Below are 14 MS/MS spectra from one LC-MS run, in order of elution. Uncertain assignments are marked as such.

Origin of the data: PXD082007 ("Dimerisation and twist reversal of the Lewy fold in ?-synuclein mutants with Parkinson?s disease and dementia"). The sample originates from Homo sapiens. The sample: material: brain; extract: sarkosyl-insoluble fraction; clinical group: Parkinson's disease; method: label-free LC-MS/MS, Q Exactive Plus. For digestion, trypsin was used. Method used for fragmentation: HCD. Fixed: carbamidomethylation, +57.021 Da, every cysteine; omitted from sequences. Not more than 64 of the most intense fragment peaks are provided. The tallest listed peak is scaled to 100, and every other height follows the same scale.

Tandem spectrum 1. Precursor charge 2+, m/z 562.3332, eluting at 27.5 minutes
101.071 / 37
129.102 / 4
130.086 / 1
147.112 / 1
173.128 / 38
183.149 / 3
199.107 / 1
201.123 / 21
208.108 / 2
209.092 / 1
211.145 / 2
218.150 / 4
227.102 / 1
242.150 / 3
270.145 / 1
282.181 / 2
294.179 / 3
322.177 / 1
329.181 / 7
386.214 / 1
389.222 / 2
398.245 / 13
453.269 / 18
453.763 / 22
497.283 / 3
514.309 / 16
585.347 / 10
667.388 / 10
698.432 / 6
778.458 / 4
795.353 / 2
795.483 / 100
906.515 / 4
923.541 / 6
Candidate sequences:
1. SLQPLAPRNK 0.99
Ions assigned:
m/z 147.112: y1
m/z 514.309: y4
m/z 585.347: y5
m/z 698.432: y6
m/z 795.483: y7
m/z 398.245: y7++
m/z 923.541: y8
m/z 201.123: b2
m/z 329.181: b3
m/z 129.102: y1-H2O
m/z 130.086: y1-NH3
m/z 497.283: y4-NH3
m/z 778.458: y7-NH3
m/z 906.515: y8-NH3
m/z 453.763: y8-NH3++
m/z 173.128: a2
m/z 183.149: internal PL-CO
m/z 211.145: internal PL
m/z 242.150: internal LQ
m/z 282.181: internal PLA
m/z 101.071: Q immonium

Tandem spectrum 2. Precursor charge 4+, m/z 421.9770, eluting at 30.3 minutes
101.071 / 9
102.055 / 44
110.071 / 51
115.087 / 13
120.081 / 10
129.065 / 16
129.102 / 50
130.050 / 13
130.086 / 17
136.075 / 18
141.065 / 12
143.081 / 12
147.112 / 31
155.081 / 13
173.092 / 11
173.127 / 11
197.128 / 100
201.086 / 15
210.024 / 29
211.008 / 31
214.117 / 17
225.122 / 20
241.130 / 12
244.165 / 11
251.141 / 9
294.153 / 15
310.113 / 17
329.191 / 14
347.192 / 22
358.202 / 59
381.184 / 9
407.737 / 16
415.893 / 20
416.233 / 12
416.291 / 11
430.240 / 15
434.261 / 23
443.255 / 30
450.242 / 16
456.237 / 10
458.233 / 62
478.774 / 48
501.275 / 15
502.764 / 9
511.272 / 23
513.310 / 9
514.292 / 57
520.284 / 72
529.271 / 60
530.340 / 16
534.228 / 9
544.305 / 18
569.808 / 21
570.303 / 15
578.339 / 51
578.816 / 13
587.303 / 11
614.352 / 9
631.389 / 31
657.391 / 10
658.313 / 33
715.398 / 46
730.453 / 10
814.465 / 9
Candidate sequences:
1. TRAEAEAAAVHGARFK 0.99
Ions assigned:
m/z 147.112: y1
m/z 578.339: y5
m/z 715.398: y6
m/z 358.202: y6++
m/z 814.465: y7
m/z 407.737: y7++
m/z 443.255: y8++
m/z 478.774: y9++
m/z 514.292: y10++
m/z 578.816: y11++
m/z 329.191: b3
m/z 458.233: b4
m/z 529.271: b5
m/z 658.313: b6
m/z 129.102: y1-H2O
m/z 130.086: y1-NH3
m/z 569.808: y11-H2O++
m/z 570.303: y11-NH3++
m/z 241.130: b2-NH3
m/z 430.240: a4
m/z 501.275: a5
m/z 101.071: internal GA-CO
m/z 115.087: internal AA-CO
m/z 129.065: internal GA
m/z 143.081: internal AA
m/z 173.092: internal AE-CO
m/z 201.086: internal AE
m/z 214.117: internal AAA
m/z 294.153: internal VHG
m/z 102.055: E immonium
m/z 110.071: H immonium
m/z 120.081: F immonium

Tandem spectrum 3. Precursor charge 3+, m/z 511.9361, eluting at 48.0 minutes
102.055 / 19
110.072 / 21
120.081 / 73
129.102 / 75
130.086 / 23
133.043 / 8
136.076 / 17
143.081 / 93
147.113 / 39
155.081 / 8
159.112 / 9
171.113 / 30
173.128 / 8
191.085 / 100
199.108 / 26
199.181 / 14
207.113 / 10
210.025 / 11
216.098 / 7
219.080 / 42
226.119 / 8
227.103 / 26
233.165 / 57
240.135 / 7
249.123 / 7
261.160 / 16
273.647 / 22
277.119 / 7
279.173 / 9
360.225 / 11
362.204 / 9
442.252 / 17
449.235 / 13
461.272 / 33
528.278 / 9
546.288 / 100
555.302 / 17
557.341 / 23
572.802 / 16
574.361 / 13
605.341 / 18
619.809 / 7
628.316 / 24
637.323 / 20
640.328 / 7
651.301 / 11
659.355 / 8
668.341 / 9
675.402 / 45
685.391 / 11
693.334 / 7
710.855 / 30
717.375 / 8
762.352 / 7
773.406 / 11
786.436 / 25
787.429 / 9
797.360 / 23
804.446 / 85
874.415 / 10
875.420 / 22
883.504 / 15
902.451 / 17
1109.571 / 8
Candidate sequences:
1. LFENKENLPSSQK 0.99
Ions assigned:
m/z 147.113: y1
m/z 362.204: y3
m/z 449.235: y4
m/z 546.288: y5
m/z 273.647: y5++
m/z 773.406: y7
m/z 902.451: y8
m/z 572.802: y10++
m/z 637.323: y11++
m/z 710.855: y12++
m/z 261.160: b2
m/z 875.420: b7
m/z 129.102: y1-H2O
m/z 130.086: y1-NH3
m/z 528.278: y5-H2O
m/z 628.316: y11-H2O++
m/z 233.165: a2
m/z 102.055: E immonium
m/z 120.081: F immonium

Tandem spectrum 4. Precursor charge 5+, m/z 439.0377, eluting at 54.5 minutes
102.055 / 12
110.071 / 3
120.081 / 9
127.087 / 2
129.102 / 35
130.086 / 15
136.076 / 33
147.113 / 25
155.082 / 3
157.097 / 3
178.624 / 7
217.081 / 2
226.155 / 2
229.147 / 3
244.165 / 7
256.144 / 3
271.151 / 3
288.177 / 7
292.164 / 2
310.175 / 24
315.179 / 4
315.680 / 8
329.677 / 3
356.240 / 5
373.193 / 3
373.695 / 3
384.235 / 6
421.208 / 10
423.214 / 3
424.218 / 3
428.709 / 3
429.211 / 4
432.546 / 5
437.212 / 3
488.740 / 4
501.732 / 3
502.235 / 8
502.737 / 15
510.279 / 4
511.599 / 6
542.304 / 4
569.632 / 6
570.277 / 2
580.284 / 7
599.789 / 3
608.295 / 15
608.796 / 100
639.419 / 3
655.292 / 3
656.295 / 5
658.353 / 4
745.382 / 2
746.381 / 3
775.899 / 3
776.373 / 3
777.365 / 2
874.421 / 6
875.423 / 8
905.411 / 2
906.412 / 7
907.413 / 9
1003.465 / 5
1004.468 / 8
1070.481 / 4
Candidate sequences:
1. GRGITGVEDKESWHGKPLPK 0.90
Ions assigned:
m/z 147.113: y1
m/z 244.165: y2
m/z 639.419: y6
m/z 775.899: y13++
m/z 569.632: y15+++
m/z 271.151: b3
m/z 384.235: b4
m/z 542.304: b6
m/z 129.102: y1-H2O
m/z 130.086: y1-NH3
m/z 226.155: y2-H2O
m/z 356.240: a4
m/z 102.055: E immonium
m/z 110.071: H immonium

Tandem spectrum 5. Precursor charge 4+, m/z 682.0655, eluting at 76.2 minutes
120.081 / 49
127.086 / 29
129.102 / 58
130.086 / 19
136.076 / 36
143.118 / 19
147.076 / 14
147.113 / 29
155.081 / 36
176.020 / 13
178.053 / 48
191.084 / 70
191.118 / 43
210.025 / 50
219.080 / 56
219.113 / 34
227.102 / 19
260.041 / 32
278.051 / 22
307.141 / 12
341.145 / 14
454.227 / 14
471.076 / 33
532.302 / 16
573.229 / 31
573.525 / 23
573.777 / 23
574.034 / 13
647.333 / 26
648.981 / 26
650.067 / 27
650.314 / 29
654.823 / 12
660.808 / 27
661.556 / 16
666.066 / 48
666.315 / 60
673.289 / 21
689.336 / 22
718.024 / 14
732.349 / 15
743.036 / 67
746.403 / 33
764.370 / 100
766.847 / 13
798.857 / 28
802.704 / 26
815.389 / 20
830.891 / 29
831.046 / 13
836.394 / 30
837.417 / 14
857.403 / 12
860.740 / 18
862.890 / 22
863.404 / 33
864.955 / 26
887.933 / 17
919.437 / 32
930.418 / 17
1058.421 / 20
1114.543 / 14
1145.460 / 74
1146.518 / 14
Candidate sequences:
1. M(ox)ATDPENIIKEM(ox)PVCRQTGNTCK 0.90
Ions assigned:
m/z 147.113: y1
m/z 307.141: y2
m/z 660.808: y11++
m/z 798.857: y13++
m/z 862.890: y14++
m/z 919.437: y15++
m/z 764.370: y19+++
m/z 802.704: y20+++
m/z 836.394: y21+++
m/z 219.080: b2
m/z 129.102: y1-H2O
m/z 130.086: y1-NH3
m/z 766.847: y13-CH4SO++
m/z 830.891: y14-CH4SO++
m/z 155.081: b2-CH4SO
m/z 191.084: a2
m/z 666.066: prec-CH4SO++++
m/z 341.145: internal PEN
m/z 454.227: internal PENI
m/z 666.315: prec-CH4SO++++ isotope

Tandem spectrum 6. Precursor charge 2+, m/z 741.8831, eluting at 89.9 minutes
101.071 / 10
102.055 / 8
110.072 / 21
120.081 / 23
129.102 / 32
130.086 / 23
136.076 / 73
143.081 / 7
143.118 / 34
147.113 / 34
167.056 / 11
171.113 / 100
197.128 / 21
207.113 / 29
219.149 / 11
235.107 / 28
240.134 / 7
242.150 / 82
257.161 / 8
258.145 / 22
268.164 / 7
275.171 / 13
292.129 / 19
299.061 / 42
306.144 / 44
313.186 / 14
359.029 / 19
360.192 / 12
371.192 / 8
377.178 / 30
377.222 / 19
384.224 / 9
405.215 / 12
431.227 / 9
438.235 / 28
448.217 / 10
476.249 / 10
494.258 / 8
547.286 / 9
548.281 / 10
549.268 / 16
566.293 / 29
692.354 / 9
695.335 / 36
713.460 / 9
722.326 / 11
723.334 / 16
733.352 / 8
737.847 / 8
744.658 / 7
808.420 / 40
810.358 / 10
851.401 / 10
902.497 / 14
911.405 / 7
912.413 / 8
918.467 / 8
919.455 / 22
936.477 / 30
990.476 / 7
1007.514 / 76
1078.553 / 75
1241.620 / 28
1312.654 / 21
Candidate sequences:
1. VAAYAAQLEQYQK 0.99
Ions assigned:
m/z 147.113: y1
m/z 275.171: y2
m/z 438.235: y3
m/z 566.293: y4
m/z 695.335: y5
m/z 808.420: y6
m/z 936.477: y7
m/z 1007.514: y8
m/z 1078.553: y9
m/z 1241.620: y10
m/z 1312.654: y11
m/z 692.354: y12++
m/z 171.113: b2
m/z 242.150: b3
m/z 405.215: b4
m/z 476.249: b5
m/z 547.286: b6
m/z 129.102: y1-H2O
m/z 130.086: y1-NH3
m/z 257.161: y2-H2O
m/z 258.145: y2-NH3
m/z 548.281: y4-H2O
m/z 549.268: y4-NH3
m/z 918.467: y7-H2O
m/z 919.455: y7-NH3
m/z 143.118: a2
m/z 143.081: internal AA
m/z 207.113: internal AY-CO
m/z 235.107: internal AY
m/z 292.129: internal QY
m/z 306.144: internal AAY
m/z 313.186: internal AQL
m/z 371.192: internal QLE
m/z 384.224: internal AAQL
m/z 101.071: Q immonium
m/z 102.055: E immonium
m/z 136.076: Y immonium

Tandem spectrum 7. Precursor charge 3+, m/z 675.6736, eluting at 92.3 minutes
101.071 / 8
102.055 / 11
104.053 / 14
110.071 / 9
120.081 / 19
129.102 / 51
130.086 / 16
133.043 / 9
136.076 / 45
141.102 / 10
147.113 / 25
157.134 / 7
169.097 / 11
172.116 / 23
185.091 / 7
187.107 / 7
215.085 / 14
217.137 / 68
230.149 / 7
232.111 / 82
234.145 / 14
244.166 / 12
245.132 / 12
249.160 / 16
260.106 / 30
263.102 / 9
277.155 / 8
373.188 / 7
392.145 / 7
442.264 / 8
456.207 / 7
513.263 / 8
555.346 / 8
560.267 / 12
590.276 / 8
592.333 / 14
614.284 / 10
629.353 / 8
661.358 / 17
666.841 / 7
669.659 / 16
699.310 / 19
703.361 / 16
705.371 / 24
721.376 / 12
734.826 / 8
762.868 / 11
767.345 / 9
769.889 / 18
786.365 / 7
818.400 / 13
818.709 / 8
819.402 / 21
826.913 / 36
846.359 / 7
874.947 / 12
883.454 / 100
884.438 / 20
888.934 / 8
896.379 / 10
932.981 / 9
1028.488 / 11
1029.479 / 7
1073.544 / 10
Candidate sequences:
1. CVLNEGMPIYRRPYEK 0.90
Ions assigned:
m/z 147.113: y1
m/z 705.371: y11++
m/z 769.889: y12++
m/z 826.913: y13++
m/z 883.454: y14++
m/z 932.981: y15++
m/z 260.106: b2
m/z 373.188: b3
m/z 129.102: y1-H2O
m/z 130.086: y1-NH3
m/z 818.400: y13-NH3++
m/z 874.947: y14-NH3++
m/z 133.043: a1
m/z 232.111: a2
m/z 249.160: internal IY-CO
m/z 277.155: internal IY
m/z 102.055: E immonium
m/z 104.053: M immonium
m/z 136.076: Y immonium

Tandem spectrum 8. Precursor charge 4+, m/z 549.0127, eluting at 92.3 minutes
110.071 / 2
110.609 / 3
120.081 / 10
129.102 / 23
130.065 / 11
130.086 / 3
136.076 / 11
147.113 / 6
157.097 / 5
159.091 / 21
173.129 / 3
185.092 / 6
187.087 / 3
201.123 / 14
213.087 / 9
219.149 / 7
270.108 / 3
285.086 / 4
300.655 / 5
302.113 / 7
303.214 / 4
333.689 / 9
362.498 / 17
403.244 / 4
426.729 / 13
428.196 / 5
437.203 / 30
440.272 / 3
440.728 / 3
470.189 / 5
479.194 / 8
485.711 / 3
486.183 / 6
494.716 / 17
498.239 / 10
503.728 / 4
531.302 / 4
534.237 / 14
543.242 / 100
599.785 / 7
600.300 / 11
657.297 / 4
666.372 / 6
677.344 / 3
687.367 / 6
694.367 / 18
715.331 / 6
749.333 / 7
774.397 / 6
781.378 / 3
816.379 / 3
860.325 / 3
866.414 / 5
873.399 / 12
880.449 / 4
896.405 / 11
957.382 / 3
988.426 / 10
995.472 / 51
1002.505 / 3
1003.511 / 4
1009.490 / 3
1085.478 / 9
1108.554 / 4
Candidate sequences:
1. VFRQYWDIPDGTDCHRK 0.99
Ions assigned:
m/z 147.113: y1
m/z 303.214: y2
m/z 440.272: y3
m/z 600.300: y4
m/z 300.655: y4++
m/z 715.331: y5
m/z 816.379: y6
m/z 873.399: y7
m/z 437.203: y7++
m/z 988.426: y8
m/z 494.716: y8++
m/z 1085.478: y9
m/z 543.242: y9++
m/z 362.498: y9+++
m/z 599.785: y10++
m/z 657.297: y11++
m/z 403.244: b3
m/z 531.302: b4
m/z 694.367: b5
m/z 880.449: b6
m/z 440.728: b6++
m/z 995.472: b7
m/z 498.239: b7++
m/z 1108.554: b8
m/z 129.102: y1-H2O
m/z 130.086: y1-NH3
m/z 428.196: y7-H2O++
m/z 485.711: y8-H2O++
m/z 534.237: y9-H2O++
m/z 677.344: b5-NH3
m/z 219.149: a2
m/z 666.372: a5
m/z 185.092: internal PD-CO
m/z 213.087: internal PD
m/z 270.108: internal PDG
m/z 302.113: internal WD
m/z 486.183: internal PDGTD
m/z 110.071: H immonium
m/z 120.081: F immonium
m/z 136.076: Y immonium
m/z 159.091: W immonium

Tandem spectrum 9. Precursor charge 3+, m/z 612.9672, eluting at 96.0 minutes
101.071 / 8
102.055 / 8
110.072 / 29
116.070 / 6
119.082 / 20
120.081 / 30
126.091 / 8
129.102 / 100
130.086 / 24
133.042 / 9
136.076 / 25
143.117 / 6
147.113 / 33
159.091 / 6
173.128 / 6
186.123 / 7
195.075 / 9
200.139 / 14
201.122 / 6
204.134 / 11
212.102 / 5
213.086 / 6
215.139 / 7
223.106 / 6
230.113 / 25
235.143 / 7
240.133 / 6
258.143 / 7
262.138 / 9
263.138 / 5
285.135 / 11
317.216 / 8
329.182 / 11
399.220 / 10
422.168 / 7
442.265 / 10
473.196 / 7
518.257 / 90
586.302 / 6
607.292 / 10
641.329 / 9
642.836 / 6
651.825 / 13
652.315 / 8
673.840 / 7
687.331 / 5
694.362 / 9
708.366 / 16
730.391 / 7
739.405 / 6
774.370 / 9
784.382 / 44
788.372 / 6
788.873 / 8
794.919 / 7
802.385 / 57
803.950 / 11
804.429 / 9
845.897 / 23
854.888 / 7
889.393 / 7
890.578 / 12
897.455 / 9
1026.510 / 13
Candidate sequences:
1. GSLRLCDMRAAALCDK 0.90
Ions assigned:
m/z 147.113: y1
m/z 262.138: y2
m/z 422.168: y3
m/z 518.257: y9++
m/z 258.143: b3
m/z 802.385: b7
m/z 651.825: b12++
m/z 708.366: b13++
m/z 788.372: b14++
m/z 845.897: b15++
m/z 129.102: y1-H2O
m/z 130.086: y1-NH3
m/z 240.133: b3-H2O
m/z 784.382: b7-H2O
m/z 607.292: prec-NH3+++
m/z 133.042: C(cam) immonium
m/z 788.873: b14++ isotope

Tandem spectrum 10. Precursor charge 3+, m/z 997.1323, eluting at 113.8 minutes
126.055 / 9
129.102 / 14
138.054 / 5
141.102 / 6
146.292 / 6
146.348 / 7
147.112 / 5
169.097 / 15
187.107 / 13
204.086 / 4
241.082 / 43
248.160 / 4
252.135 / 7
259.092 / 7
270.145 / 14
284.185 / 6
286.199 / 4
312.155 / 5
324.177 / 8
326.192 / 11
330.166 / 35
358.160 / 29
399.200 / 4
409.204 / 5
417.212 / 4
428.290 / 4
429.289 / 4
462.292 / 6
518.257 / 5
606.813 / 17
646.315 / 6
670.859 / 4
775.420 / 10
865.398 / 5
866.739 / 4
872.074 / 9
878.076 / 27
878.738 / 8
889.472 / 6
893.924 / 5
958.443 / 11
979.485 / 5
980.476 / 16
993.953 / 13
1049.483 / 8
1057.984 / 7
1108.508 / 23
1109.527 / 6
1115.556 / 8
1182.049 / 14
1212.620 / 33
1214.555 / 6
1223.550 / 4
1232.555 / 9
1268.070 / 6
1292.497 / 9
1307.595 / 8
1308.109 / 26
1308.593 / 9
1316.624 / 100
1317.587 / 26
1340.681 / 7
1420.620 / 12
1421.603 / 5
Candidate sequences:
1. (ac)-TDVPATFTQAECNGDKPPENGQQTITK 0.99
Ions assigned:
m/z 147.112: y1
m/z 248.160: y2
m/z 462.292: y4
m/z 775.420: y7
m/z 889.472: y8
m/z 1115.556: y10
m/z 1212.620: y11
m/z 606.813: y11++
m/z 670.859: y12++
m/z 893.924: y16++
m/z 958.443: y17++
m/z 993.953: y18++
m/z 1057.984: y19++
m/z 1108.508: y20++
m/z 1182.049: y21++
m/z 1232.555: y22++
m/z 1268.070: y23++
m/z 1316.624: y24++
m/z 878.076: y24+++
m/z 259.092: b2
m/z 358.160: b3
m/z 129.102: y1-H2O
m/z 1049.483: y19-NH3++
m/z 1223.550: y22-H2O++
m/z 1307.595: y24-H2O++
m/z 1308.109: y24-NH3++
m/z 241.082: b2-H2O
m/z 330.166: a3
m/z 141.102: internal PA-CO
m/z 169.097: internal PA
m/z 252.135: internal PAT-H2O
m/z 270.145: internal PAT
m/z 312.155: internal DVP
m/z 417.212: internal PATF
m/z 518.257: internal PATFT
m/z 646.315: internal PATFTQ

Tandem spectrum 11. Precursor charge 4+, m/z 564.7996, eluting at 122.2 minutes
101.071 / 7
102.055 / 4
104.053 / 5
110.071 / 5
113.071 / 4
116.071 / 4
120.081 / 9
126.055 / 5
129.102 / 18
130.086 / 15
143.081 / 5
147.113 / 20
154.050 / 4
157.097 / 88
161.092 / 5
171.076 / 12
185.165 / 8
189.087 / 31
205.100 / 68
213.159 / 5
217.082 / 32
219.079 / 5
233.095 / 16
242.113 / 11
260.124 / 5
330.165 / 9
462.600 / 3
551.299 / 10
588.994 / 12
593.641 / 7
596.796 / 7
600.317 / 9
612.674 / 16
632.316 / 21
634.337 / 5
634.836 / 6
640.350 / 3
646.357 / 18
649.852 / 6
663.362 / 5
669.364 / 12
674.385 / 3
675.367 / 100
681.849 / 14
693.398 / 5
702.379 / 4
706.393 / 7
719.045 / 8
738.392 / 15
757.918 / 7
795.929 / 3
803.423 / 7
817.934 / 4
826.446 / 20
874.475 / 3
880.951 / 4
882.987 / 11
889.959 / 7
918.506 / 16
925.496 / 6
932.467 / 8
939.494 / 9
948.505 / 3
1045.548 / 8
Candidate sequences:
1. TMSTALHELRELERQNTVK 0.99
Ions assigned:
m/z 147.113: y1
m/z 874.475: y7
m/z 693.398: y11++
m/z 462.600: y11+++
m/z 757.918: y12++
m/z 826.446: y13++
m/z 551.299: y13+++
m/z 882.987: y14++
m/z 588.994: y14+++
m/z 918.506: y15++
m/z 612.674: y15+++
m/z 646.357: y16+++
m/z 675.367: y17+++
m/z 719.045: y18+++
m/z 233.095: b2
m/z 129.102: y1-H2O
m/z 130.086: y1-NH3
m/z 817.934: y13-NH3++
m/z 205.100: a2
m/z 161.092: internal ST-CO
m/z 171.076: internal ST-H2O
m/z 189.087: internal ST
m/z 219.079: internal MS
m/z 242.113: internal STA-H2O
m/z 260.124: internal STA
m/z 101.071: Q immonium
m/z 102.055: E immonium
m/z 104.053: M immonium
m/z 110.071: H immonium

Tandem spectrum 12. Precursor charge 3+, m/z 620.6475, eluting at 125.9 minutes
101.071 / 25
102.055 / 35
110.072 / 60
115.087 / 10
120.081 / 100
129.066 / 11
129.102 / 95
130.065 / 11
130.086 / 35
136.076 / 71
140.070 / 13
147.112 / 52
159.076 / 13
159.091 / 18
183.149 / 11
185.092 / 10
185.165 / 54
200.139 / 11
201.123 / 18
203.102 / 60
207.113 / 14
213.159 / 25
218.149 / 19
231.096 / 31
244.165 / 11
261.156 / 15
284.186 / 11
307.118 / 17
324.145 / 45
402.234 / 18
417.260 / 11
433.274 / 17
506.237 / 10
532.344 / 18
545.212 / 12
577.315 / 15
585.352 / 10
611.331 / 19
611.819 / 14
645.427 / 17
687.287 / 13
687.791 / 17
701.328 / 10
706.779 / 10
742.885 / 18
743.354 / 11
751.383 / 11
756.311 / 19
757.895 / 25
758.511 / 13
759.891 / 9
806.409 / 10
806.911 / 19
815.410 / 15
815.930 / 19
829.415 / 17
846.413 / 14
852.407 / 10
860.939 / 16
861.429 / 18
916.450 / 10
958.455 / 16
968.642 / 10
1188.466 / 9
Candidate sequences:
1. TEQEDVLAKELEDVNK 0.90
Ions assigned:
m/z 147.112: y1
m/z 261.156: y2
m/z 846.413: y7
m/z 751.383: y13++
m/z 815.410: y14++
m/z 231.096: b2
m/z 129.102: y1-H2O
m/z 130.086: y1-NH3
m/z 742.885: y13-NH3++
m/z 806.409: y14-H2O++
m/z 806.911: y14-NH3++
m/z 203.102: a2
m/z 101.071: Q immonium
m/z 102.055: E immonium

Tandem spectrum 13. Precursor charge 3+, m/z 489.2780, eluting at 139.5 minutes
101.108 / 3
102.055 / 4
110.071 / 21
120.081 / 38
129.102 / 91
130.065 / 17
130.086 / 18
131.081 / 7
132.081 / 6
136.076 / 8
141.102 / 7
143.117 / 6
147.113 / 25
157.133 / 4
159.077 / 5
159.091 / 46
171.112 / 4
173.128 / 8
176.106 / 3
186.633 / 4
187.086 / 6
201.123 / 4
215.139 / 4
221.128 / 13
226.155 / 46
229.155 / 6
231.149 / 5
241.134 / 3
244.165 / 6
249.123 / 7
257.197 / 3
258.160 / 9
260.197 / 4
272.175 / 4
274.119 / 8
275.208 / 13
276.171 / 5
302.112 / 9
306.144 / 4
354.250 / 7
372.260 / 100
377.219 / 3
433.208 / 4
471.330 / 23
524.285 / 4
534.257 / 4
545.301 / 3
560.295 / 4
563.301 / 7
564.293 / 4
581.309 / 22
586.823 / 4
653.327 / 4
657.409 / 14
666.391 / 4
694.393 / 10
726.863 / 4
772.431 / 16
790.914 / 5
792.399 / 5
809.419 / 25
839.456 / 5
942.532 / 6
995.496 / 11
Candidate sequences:
1. KFTFGLDWVPKK 0.99
Ions assigned:
m/z 147.113: y1
m/z 275.208: y2
m/z 372.260: y3
m/z 186.633: y3++
m/z 471.330: y4
m/z 657.409: y5
m/z 772.431: y6
m/z 942.532: y8
m/z 545.301: y9++
m/z 276.171: b2
m/z 377.219: b3
m/z 524.285: b4
m/z 581.309: b5
m/z 694.393: b6
m/z 809.419: b7
m/z 995.496: b8
m/z 129.102: y1-H2O
m/z 130.086: y1-NH3
m/z 257.197: y2-H2O
m/z 354.250: y3-H2O
m/z 586.823: y10-H2O++
m/z 258.160: b2-H2O
m/z 563.301: b5-H2O
m/z 792.399: b7-NH3
m/z 101.108: a1
m/z 143.117: internal GL-CO
m/z 171.112: internal GL
m/z 221.128: internal FT-CO
m/z 226.155: internal PK
m/z 249.123: internal FT
m/z 274.119: internal DW-CO
m/z 302.112: internal DW
m/z 306.144: internal TFG
m/z 433.208: internal FGLD
m/z 120.081: F immonium
m/z 159.091: W immonium

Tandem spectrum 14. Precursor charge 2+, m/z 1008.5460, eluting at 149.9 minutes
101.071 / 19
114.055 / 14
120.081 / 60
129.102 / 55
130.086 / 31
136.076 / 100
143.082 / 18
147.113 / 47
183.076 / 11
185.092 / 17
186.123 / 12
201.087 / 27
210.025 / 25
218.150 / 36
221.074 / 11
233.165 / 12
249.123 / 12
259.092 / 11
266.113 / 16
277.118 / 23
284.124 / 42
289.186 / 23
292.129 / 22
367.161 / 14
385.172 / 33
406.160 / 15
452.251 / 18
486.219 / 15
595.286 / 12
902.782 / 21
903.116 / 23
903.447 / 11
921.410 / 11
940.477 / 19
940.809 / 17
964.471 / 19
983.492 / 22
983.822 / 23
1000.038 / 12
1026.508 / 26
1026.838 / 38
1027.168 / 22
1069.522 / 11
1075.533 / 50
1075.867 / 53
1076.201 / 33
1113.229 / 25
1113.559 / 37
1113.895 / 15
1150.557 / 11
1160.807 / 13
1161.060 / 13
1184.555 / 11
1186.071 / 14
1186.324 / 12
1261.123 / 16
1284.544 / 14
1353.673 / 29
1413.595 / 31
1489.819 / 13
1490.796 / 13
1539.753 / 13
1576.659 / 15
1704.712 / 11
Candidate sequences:
1. EAINVEQAFQTIARNALK 0.60
Ions assigned:
m/z 147.113: y1
m/z 1489.819: y13
m/z 201.087: b2
m/z 129.102: y1-H2O
m/z 130.086: y1-NH3
m/z 183.076: b2-H2O
m/z 1000.038: prec-NH3++
m/z 101.071: Q immonium
m/z 120.081: F immonium